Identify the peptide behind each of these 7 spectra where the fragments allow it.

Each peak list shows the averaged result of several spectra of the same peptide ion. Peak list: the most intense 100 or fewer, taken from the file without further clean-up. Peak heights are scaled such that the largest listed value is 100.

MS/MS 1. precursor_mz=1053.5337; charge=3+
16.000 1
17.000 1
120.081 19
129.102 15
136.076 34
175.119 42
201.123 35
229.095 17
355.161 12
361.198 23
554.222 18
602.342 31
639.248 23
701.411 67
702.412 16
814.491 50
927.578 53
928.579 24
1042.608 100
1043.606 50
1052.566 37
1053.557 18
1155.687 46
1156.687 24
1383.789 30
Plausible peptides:
1. VENNNVSGQNHDPEQIDLIDLLVQLWR 90%
Bond coverage: 9 of 26; From protein: Chain length determinant protein (wzzB, P76372)
Fragment assignments: 1042.608 y8 | 701.411 y5 | 927.578 y7 | 1043.606 y8 isotope | 814.491 y6 | 1155.687 y9 | 175.119 y1 | 201.123 a2 | 602.342 y4 | 1383.789 y11 | 928.579 y7 isotope | 1156.687 y9 isotope | 361.198 y2 | 554.222 b5-NH3 | 229.095 internal NN | 702.412 y5 isotope | 355.161 internal PEQ

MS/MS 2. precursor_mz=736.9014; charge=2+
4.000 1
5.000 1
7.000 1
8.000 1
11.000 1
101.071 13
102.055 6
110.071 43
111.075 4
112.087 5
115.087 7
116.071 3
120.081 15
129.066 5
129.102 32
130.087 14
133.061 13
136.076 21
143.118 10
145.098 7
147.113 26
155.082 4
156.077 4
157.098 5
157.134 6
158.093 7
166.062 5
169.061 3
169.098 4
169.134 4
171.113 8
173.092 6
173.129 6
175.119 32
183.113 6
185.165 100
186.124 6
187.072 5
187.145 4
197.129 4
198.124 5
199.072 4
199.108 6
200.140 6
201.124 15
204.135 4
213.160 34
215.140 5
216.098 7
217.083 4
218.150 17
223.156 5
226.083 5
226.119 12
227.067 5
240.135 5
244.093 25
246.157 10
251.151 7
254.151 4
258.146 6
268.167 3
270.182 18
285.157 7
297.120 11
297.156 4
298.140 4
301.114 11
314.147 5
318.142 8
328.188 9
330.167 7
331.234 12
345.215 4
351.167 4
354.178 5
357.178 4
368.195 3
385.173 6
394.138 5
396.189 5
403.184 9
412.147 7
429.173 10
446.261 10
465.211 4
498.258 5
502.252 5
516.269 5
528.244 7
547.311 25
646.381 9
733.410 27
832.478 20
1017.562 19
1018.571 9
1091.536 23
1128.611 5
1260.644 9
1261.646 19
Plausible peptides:
1. VIDQGQVSVTDLAK 99%
Bond coverage: 11 of 13; From protein: Uncharacterized HTH-type transcriptional regulator YciT (yciT, P76034)
Fragment assignments: 185.165 a2 | 213.160 b2 | 129.102 y1-H2O | 733.410 y7 | 147.113 y1 | 547.311 y5 | 832.478 y8 | 1017.562 y10 | 218.150 y2 | 201.124 y2-NH3 | 130.087 y1-NH3 | 101.071 Q immonium | 331.234 y3 | 301.114 internal DQG | 446.261 y4 | 429.173 internal DQGQ | 328.188 b3 | 1018.571 y10 isotope | 403.184 internal SVTD | 1260.644 y12 | 646.381 y6 | 330.167 internal TDL | 285.157 internal GQV | 200.140 y2-H2O | 314.147 internal QGQ | 357.178 internal IDQ

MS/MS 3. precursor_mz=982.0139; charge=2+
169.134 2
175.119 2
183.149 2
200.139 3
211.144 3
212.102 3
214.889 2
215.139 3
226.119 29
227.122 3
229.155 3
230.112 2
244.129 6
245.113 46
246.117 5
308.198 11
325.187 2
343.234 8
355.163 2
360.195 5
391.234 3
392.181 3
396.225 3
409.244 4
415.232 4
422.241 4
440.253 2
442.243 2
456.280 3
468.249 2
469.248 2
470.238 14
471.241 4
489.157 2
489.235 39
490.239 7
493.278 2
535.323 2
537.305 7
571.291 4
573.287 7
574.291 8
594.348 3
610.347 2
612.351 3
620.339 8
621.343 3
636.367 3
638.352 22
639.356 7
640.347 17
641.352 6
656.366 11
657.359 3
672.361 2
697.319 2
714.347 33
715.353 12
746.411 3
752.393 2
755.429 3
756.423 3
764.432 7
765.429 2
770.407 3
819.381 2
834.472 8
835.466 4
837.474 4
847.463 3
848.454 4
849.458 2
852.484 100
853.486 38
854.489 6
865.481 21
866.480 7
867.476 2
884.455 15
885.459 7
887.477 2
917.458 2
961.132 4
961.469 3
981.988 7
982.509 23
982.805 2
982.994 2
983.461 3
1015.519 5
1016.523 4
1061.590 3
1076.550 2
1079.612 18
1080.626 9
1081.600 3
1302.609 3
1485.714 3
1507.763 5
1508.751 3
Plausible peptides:
1. VEKVTDYLQMGQEVPVK 90%
Bond coverage: 6 of 16; From protein: Polyribonucleotide nucleotidyltransferase (pnp, P05055)
Fragment assignments: 343.234 y3 | 1015.519 y9 | 1507.763 y13 | 1016.523 y9 isotope | 1508.751 y13 isotope | 756.423 y7 | 229.155 y2-NH3 | 456.280 b4 | 1076.550 b9 | 887.477 y8 | 672.361 b6

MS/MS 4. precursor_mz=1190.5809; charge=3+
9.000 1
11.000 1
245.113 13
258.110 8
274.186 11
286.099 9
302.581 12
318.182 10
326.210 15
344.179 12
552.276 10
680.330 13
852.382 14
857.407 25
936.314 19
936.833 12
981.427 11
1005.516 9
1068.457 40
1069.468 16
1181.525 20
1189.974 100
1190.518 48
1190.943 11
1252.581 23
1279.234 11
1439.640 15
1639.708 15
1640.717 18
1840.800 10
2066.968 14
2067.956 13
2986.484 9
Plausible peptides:
1. VFAEYPNVINEIINLSLSN(deam)GEALSEGDQTFER 45%
2. VFAEYPN(deam)VINEIINLSLSNGEALSEGDQTFER 20%
3. VFAEYPNVIN(deam)EIINLSLSNGEALSEGDQTFER 20%
4. something else 15%
Same sequence; the site is what is uncertain.
Fragment assignments (best match): 1068.457 y9 | 1252.581 y11 | 1181.525 y10 | 1640.717 y15 | 1069.468 y9 isotope | 852.382 y7 | 680.330 y5 | 981.427 y8 | 552.276 y4 | 318.182 b3 | 1840.800 y17 | 258.110 internal GEA

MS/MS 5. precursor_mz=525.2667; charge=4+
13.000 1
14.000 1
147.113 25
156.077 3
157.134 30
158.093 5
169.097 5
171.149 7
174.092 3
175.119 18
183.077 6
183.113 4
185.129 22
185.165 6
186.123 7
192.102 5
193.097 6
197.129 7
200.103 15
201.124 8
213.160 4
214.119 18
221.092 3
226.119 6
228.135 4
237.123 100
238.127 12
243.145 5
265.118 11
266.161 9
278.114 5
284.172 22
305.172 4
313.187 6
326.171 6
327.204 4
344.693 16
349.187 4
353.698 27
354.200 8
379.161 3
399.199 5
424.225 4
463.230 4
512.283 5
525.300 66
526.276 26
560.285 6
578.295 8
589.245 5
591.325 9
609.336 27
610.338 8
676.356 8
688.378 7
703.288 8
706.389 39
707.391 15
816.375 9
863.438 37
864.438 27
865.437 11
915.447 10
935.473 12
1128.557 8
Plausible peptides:
1. TYGGVVLNKEESDPPIDHK 90%
Bond coverage: 8 of 18; From protein: Glucitol operon repressor (srlR, P15082)
Fragment assignments: 237.123 a2 | 706.389 y6 | 609.336 y5 | 353.698 y6++ | 147.113 y1 | 284.172 y2 | 214.119 internal GGV | 344.693 y6-H2O++ | 200.103 y3++ | 707.391 y6 isotope | 238.127 a2 isotope | 265.118 b2 | 266.161 y2-H2O | 591.325 y5-H2O | 610.338 y5 isotope | 354.200 y6++ isotope | 688.378 y6-H2O | 560.285 internal PPIDH | 313.187 internal GGVV | 185.165 internal VL-CO | 326.171 internal PID | 193.097 internal YG-CO | 278.114 internal YGG | 512.283 y4 | 243.145 internal NK | 399.199 y3 | 228.135 internal LN | 213.160 internal VL | 463.230 internal PIDH | 305.172 y5++ | 327.204 internal VLN | 221.092 internal YG | 379.161 b4

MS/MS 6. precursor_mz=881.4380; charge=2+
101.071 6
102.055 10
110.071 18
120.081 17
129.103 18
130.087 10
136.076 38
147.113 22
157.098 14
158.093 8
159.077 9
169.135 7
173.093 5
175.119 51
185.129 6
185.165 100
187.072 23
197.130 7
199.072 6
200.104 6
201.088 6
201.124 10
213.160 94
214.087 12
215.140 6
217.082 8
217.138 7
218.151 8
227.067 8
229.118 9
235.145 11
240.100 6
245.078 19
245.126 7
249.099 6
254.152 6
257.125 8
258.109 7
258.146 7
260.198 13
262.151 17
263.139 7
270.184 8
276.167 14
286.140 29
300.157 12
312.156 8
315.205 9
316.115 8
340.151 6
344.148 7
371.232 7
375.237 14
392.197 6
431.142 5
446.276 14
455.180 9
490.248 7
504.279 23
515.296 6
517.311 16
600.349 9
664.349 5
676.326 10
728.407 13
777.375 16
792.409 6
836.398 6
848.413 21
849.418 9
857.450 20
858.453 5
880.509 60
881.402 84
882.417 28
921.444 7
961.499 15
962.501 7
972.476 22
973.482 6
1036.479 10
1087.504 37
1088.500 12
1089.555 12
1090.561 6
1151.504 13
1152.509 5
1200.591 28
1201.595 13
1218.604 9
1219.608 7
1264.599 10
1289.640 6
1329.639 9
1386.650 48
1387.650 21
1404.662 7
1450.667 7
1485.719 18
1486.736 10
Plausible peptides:
1. VLVGELDDEQM(ox)AALSR 99%
Bond coverage: 13 of 15; From protein: Protein SopB (sopB, P62558)
Fragment assignments: 185.165 a2 | 213.160 b2 | 175.119 y1 | 1386.650 y13-CH4SO | 1087.504 y10-CH4SO | 286.140 internal VGE | 1200.591 y11-CH4SO | 972.476 y9-CH4SO | 1387.650 y13-CH4SO isotope | 857.450 y8-CH4SO | 1485.719 y14-CH4SO | 262.151 y2 | 517.311 y5 | 446.276 y4 | 375.237 y3 | 1201.595 y11-CH4SO isotope | 1151.504 y10 | 728.407 y7-CH4SO | 1088.500 y10-CH4SO isotope | 300.157 internal GEL | 102.055 E immonium | 1036.479 y9 | 1486.736 y14-CH4SO isotope | 1264.599 y11 | 600.349 y6-CH4SO | 1329.639 y12-CH4SO | 270.184 internal LVG | 158.093 y1-NH3 | 921.444 y8 | 1450.667 y13 | 344.148 internal LDD | 245.126 y2-NH3 | 101.071 Q immonium | 792.409 y7 | 973.482 y9-CH4SO isotope | 664.349 y6 | 858.453 y8-CH4SO isotope | 1152.509 y10 isotope

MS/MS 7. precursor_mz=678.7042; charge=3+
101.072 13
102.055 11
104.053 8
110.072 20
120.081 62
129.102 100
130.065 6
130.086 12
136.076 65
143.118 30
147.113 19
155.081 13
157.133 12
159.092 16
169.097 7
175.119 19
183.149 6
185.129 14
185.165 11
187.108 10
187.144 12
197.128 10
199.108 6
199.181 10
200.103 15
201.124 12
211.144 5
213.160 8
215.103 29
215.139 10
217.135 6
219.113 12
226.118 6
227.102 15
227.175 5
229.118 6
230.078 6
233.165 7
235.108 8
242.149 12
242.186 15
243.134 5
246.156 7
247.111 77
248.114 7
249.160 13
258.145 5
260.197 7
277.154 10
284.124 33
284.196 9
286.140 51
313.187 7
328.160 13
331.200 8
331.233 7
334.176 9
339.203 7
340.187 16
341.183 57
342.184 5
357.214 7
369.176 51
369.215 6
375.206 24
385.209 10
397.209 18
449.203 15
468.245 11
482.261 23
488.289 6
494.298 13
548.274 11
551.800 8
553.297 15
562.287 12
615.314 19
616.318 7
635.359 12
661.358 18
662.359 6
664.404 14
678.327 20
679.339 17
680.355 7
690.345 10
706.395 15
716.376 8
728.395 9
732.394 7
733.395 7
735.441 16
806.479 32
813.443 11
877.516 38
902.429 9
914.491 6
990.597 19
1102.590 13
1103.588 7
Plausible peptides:
1. VDAVYIVATPGEIAFIKPM 99%
Bond coverage: 11 of 18; From protein: Penicillin-binding protein activator LpoA (lpoA, P45464)
Fragment assignments: 247.111 y2 | 136.076 Y immonium | 120.081 F immonium | 286.140 b3 | 284.124 internal PGE | 215.103 b2 | 375.206 y3 | 615.314 internal PGEIAF | 397.209 internal PGEI | 661.358 b6 | 706.395 y6 | 449.203 internal DAVY | 1102.590 y10 | 635.359 y5 | 468.245 internal PGEIA | 813.443 b8-H2O | 102.055 E immonium | 548.274 b5 | 385.209 b4 | 187.108 a2 | 334.176 internal AVY | 284.196 internal IVA | 104.053 M immonium | 551.800 y10++ | 248.114 y2 isotope | 357.214 a4 | 616.318 internal PGEIAF isotope | 1103.588 y10 isotope | 662.359 b6 isotope | 488.289 y4 | 914.491 b9-H2O | 369.215 internal VATP | 258.145 a3

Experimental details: Organism of origin: Escherichia coli. Fragmentation by HCD.